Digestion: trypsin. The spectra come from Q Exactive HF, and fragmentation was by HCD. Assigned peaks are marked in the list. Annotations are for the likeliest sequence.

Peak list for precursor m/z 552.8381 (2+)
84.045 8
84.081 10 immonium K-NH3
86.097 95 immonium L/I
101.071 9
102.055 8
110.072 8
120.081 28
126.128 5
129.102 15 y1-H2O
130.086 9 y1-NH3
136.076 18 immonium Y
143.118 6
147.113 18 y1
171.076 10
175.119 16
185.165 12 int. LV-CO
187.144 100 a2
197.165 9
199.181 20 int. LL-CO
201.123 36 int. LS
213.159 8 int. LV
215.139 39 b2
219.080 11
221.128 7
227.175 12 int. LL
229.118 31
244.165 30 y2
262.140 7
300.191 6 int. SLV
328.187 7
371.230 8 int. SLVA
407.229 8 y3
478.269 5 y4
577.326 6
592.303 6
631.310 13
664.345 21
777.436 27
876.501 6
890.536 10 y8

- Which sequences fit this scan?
  #1 TLLSLVAYPK | high, 99%

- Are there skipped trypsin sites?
  Count: 0.

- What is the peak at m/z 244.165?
  m/z 244.165 represents y2, namely the last 2 residues (PK), charge 1+.